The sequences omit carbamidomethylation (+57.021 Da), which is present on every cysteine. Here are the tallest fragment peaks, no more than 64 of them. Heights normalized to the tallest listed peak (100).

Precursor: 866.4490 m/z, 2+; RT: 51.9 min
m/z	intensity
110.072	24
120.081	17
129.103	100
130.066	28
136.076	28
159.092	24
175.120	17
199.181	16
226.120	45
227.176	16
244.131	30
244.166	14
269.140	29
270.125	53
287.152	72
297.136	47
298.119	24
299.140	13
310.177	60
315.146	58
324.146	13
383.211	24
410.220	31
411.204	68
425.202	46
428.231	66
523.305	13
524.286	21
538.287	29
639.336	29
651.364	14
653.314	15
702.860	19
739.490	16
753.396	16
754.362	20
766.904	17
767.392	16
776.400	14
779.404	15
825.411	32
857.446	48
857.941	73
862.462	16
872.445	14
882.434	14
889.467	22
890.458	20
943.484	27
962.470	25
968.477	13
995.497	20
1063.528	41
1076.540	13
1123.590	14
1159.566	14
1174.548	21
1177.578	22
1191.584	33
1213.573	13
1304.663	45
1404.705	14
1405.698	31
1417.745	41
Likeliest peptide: QWLLQTHWTLDKY
Confidence: almost certain
Could also be: none found
Formula: C83H118N20O21; Calculated mass: 1730.8780 Da; Share of listed intensity explained: 69%; Bond coverage: 10 of 12; From protein: Fermitin family homolog 3 (FERMT3, Q86UX7); Protein positions: 71-83; Precursor neutral mass: 1730.883 Da
Peak annotations: 310.177 is y2; 425.202 is y3; 538.287 is y4; 639.336 is y5; 825.411 is y6; 962.470 is y7; 1063.528 is y8; 1191.584 is y9; 1304.663 is y10; 1417.745 is y11; 315.146 is b2; 428.231 is b3; 1174.548 is y9-NH3; 297.136 is b2-H2O; 298.119 is b2-NH3; 410.220 is b3-H2O; 411.204 is b3-NH3; 523.305 is b4-H2O; 524.286 is b4-NH3; 651.364 is b5-H2O; 753.396 is b6-NH3; 889.467 is b7-H2O; 890.458 is b7-NH3; 1076.540 is b8-NH3; 1177.578 is b9-NH3; 1404.705 is b11-H2O; 1405.698 is b11-NH3; 702.860 is b11-H2O(2+); 766.904 is b12-H2O(2+); 767.392 is b12-NH3(2+); 287.152 is a2; 857.446 is prec-H2O(2+); 857.941 is prec-NH3(2+); 199.181 is int(LL-CO); 227.176 is int(LL); 244.131 is int(DK); 324.146 is int(HW); 110.072 is imm H; 136.076 is imm Y; 159.092 is imm W

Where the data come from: Taxon: Homo sapiens. Which fragmentation method? HCD.